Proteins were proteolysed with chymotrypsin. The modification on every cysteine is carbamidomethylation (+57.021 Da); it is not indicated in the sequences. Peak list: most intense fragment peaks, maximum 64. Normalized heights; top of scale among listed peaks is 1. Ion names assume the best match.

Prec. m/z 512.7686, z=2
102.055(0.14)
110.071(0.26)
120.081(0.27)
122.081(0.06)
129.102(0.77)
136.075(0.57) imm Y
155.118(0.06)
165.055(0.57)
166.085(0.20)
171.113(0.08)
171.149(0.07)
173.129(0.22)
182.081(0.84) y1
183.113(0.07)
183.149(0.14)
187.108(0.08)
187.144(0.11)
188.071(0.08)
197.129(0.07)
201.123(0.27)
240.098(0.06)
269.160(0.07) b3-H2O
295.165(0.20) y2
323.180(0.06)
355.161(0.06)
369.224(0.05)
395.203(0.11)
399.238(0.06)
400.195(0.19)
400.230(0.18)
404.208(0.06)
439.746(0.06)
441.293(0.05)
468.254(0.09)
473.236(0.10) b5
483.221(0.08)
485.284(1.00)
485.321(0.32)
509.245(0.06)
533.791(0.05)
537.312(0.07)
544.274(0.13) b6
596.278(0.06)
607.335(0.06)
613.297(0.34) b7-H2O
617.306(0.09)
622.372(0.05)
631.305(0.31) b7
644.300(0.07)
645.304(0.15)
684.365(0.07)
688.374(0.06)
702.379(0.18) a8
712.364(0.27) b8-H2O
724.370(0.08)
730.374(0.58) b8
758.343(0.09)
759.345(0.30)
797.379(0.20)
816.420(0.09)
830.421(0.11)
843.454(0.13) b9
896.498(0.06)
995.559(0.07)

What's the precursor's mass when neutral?
The m/z less the proton mass (1.00728), all multiplied by 2, is 1023.523 Da.

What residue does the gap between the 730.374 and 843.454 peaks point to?
Peak-to-peak difference 113.080; matches leucine or isoleucine (L/I), residue mass 113.084.

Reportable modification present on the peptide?
None to report.

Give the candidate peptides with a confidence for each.
KTGADASVIY 99%

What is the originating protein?
Succinate--CoA ligase [ADP/GDP-forming] subunit alpha, mitochondrial (sucl-1, P53596), residues 88 to 97.

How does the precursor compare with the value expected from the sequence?
The deviation from the calculated m/z of 512.7691 is -1.0 ppm.

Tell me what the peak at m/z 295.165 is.
The signal at m/z 295.165 is annotated y2: the last 2 residues (IY), charge 1+.

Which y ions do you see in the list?
y1 and y2.